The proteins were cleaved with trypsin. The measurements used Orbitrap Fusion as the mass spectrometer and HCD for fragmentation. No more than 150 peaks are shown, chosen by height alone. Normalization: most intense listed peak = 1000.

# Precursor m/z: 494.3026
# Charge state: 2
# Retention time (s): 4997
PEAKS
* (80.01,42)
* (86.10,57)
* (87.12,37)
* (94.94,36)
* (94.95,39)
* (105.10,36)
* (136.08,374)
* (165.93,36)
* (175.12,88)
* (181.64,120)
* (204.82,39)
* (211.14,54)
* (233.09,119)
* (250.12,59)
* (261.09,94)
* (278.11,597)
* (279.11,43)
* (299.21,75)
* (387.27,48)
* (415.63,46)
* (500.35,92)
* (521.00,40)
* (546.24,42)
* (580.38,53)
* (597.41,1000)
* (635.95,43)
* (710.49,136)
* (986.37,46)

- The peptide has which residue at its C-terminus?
  Arginine, R.

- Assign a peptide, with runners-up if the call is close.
  YNIPIVIR
Confidence: high

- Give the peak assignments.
  175.12 → y1
387.27 → y3
500.35 → y4
597.41 → y5
299.21 → y5 2+
710.49 → y6
278.11 → b2
580.38 → y5-NH3
261.09 → b2-NH3
250.12 → a2
211.14 → IP internal
86.10 → imm(L/I)
136.08 → imm(Y)

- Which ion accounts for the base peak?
  m/z 597.41 corresponds to y5, i.e. the last 5 residues (PIVIR), charge 1+.

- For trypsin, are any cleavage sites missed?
  It has none.